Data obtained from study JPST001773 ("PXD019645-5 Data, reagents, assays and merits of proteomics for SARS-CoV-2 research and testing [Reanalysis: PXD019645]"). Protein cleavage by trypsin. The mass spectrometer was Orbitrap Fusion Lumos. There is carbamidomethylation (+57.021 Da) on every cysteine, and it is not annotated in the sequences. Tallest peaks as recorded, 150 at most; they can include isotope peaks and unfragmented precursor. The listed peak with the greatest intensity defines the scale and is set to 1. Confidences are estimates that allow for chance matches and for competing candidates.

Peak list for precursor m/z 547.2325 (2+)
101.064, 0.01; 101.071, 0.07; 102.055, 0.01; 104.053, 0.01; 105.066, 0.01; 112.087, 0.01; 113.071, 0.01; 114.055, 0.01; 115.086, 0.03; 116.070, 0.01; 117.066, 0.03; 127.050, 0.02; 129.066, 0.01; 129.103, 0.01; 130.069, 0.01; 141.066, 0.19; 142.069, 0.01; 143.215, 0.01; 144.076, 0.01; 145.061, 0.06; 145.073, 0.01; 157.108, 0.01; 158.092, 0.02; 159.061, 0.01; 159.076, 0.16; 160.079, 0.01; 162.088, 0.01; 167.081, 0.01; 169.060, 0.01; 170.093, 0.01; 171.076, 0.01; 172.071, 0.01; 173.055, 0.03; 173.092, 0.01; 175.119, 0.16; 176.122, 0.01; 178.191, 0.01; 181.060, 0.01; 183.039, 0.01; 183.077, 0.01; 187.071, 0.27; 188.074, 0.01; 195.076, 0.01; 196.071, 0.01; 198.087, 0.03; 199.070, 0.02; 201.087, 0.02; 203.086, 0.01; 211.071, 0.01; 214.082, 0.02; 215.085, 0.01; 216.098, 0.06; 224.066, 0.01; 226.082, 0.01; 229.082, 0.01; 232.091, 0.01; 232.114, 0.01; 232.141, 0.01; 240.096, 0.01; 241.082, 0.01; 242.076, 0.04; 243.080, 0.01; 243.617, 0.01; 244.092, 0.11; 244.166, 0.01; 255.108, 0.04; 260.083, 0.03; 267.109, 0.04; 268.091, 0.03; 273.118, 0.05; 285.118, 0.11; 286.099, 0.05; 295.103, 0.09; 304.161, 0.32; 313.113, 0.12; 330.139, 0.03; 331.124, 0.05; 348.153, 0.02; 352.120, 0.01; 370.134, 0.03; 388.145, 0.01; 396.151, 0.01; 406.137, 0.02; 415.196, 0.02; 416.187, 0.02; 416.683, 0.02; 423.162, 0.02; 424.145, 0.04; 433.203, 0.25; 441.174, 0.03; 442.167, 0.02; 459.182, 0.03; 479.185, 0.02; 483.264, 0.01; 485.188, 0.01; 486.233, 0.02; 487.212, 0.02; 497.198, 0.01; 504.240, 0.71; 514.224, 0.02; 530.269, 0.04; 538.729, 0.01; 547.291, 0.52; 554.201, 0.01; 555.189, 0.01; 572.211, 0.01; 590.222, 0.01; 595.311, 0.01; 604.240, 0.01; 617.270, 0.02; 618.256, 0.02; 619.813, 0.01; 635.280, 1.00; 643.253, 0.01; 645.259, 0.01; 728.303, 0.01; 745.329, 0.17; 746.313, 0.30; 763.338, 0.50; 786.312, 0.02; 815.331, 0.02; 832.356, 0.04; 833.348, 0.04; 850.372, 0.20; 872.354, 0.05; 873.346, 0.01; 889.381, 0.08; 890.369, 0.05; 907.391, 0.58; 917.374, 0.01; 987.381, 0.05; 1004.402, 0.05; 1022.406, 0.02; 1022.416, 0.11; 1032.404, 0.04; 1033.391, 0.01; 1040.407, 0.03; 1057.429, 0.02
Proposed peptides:
#1 ADGSQMAEER, probability 99%
Modified residues: none
Error: -0.1 ppm
Measured neutral mass: 1092.450 Da
Residues whose order the peaks leave open: none
Peak identities: 101.071 = imm. Q, 102.055 = imm. E, 104.053 = imm. M, 112.087 = imm. R-17, 117.066 = int GS-28, 127.050 = int GS-18, 145.061 = int GS, 157.108 = y1-18, 158.092 = y1-17, 159.076 = a2, 160.079 = a2 M+1, 169.060 = b2-18, 173.055 = int DG, 173.092 = int AE-28, 175.119 = y1, 176.122 = y1 M+1, 183.077 = int AE-18, 187.071 = b2, 188.074 = b2 M+1, 201.087 = int AE, 203.086 = int MA, 216.098 = a3, 226.082 = b3-18, 244.092 = b3, 255.108 = int GSQ-18, 273.118 = int GSQ, 304.161 = y2, 313.113 = b4-18, 331.124 = b4, 388.145 = int DGSQ, 415.196 = y3-18, 416.683 = y7-18^2, 433.203 = y3, 441.174 = b5-18, 459.182 = b5, 486.233 = y4-18, 487.212 = y4-17, 504.240 = y4, 572.211 = b6-18, 590.222 = b6, 617.270 = y5-18, 618.256 = y5-17, 635.280 = y5, 643.253 = b7-18, 745.329 = y6-18, 746.313 = y6-17, 763.338 = y6, 832.356 = y7-18, 833.348 = y7-17, 850.372 = y7, 889.381 = y8-18, 890.369 = y8-17, 907.391 = y8, 1004.402 = y9-18, 1022.416 = y9